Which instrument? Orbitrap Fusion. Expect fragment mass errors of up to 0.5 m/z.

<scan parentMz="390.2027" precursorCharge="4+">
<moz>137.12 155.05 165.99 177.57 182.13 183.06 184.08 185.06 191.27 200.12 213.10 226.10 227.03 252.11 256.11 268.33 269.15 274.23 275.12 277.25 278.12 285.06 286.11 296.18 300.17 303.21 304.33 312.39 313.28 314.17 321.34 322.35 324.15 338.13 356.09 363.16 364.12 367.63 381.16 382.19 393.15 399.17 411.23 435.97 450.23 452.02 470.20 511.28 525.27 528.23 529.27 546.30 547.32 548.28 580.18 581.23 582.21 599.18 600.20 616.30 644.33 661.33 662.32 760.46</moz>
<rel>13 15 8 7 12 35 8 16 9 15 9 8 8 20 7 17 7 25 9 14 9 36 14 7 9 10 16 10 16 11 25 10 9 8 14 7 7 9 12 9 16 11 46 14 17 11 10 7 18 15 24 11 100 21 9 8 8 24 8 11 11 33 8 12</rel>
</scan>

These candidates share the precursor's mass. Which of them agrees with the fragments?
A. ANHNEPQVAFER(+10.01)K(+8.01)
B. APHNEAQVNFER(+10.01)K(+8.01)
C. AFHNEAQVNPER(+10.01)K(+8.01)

Answer: C (AFHNEAQVNPER(+10.01)K(+8.01)). Counting the matched b and y ions gives 6 for A, 9 for B and 15 for C.

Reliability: 0.99
Annotated peaks: 155.05 (y_1+), 450.23 (y_3+), 547.32 (y_4+), 274.23 (y_4++), 661.33 (y_5+), 760.46 (y_6+), 381.16 (y_6++), 356.09 (b_3+), 470.20 (b_4+), 599.18 (b_5+), 300.17 (b_5++), 303.21 (y_2-H2O+), 529.27 (y_4-H2O+), 644.33 (y_5-NH3+), 338.13 (b_3-H2O+), 582.21 (b_5-NH3+), 548.28 (y_4+ iso1), 600.20 (b_5+ iso1), 662.32 (y_5+ iso1)